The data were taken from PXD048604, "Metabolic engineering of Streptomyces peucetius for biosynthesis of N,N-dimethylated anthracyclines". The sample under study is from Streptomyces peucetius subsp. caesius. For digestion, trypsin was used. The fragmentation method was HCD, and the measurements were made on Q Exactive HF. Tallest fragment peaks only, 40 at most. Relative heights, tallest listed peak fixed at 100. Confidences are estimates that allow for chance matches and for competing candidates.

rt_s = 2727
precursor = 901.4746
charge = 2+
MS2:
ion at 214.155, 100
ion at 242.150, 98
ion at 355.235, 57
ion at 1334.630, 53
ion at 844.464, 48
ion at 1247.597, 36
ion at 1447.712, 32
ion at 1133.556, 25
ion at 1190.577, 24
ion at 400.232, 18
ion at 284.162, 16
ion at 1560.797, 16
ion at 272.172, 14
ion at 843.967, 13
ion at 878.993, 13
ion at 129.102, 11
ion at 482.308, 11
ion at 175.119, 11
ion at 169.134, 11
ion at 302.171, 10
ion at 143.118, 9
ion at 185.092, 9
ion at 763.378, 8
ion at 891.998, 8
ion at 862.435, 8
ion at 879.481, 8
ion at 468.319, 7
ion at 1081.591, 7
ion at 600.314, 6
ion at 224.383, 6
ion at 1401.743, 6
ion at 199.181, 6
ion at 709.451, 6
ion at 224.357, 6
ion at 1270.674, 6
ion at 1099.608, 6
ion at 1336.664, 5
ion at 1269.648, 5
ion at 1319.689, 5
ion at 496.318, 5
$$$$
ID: (cam)-AIILSGGPSSVYAEGAPR
Reliability: moderate, 70%
Measured neutral mass: 1800.935 Da
Annotated peaks: y1+ at 175.119, y2+ at 272.172, y4+ at 400.232, y6+ at 600.314, y7+ at 763.378, y8+ at 862.435, y11+ at 1133.556, y12+ at 1190.577, y13+ at 1247.597, y14+ at 1334.630, y15+ at 1447.712, y16+ at 1560.797, b2+ at 242.150, b3+ at 355.235, b4+ at 468.319, a2+ at 214.155, internal-PS at 185.092